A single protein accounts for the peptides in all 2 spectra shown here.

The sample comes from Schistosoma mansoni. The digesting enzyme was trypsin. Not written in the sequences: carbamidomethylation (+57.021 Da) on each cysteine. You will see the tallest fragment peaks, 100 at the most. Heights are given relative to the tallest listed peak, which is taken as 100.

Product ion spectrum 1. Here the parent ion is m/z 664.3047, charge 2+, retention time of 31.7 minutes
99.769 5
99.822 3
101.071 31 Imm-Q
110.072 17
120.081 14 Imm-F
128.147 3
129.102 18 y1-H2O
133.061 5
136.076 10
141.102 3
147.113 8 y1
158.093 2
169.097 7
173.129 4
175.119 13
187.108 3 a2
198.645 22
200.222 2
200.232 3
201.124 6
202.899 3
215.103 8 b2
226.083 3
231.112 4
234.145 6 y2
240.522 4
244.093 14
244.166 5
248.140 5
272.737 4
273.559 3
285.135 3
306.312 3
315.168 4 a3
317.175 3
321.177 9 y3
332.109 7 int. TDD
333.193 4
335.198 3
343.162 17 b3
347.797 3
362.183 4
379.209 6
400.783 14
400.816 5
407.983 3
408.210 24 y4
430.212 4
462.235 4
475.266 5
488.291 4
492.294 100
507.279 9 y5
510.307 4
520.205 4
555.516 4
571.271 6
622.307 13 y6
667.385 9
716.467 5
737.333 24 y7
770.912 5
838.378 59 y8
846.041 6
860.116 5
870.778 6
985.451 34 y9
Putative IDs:
1) VDQFTDDVSSSK [0.99]

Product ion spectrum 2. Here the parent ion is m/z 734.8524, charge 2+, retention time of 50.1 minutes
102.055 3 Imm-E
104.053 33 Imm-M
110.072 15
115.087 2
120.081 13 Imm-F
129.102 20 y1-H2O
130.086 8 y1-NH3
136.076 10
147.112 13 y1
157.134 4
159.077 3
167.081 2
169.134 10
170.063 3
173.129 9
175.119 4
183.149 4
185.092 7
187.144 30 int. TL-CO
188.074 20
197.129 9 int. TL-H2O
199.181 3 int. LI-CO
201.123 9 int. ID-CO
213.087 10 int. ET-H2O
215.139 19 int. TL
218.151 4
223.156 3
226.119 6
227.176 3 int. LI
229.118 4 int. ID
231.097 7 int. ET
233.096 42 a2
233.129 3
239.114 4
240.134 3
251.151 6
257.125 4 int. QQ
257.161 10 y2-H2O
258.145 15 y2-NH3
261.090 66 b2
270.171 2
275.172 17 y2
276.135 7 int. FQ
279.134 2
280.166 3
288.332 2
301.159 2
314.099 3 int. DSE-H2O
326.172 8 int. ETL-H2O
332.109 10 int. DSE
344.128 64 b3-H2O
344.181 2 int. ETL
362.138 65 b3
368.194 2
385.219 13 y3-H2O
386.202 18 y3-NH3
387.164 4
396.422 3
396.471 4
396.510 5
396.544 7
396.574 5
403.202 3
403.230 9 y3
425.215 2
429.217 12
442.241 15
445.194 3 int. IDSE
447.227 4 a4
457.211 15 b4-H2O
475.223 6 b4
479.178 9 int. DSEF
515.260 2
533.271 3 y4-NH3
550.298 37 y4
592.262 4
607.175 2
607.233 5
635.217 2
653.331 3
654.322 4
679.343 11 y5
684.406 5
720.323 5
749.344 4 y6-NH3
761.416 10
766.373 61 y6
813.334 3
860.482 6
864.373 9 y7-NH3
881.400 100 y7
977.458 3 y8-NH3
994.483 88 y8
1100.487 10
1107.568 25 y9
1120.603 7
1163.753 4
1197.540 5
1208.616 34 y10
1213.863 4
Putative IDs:
1) METLIDSEFQQK [0.99]

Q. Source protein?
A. DDHD domain-containing protein (A0A5K4FFE9).

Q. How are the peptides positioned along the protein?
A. VDQFTDDVSSSK (642-653), METLIDSEFQQK (934-945).

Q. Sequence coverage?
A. Sequence coverage: 24/1382 residues, 2%.